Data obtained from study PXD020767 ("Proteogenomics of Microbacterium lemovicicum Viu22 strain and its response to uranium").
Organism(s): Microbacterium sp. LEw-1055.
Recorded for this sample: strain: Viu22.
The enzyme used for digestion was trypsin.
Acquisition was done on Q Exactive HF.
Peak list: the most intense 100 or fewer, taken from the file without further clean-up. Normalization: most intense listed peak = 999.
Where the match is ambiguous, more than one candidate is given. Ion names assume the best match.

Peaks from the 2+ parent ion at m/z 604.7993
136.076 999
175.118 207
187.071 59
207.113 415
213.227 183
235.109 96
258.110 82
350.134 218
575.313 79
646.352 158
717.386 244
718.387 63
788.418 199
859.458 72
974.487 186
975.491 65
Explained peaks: 175.118: y1, 575.313: y5, 646.352: y6, 717.386: y7, 788.418: y8, 859.458: y9, 974.487: y10, 235.109: b2, 350.134: b3, 207.113: a2, 187.071: int AD, 258.110: int ADA, 136.076: immonium Y, 718.387: y7 13C, 975.491: y10 13C
Candidates:
1) YADAAAAGTIER (confidence 0.99)
Modified residues: none | Monoisotopic mass: 1207.5833 Da | Explained intensity: 95% | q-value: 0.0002 | Observed mass: 1207.584 Da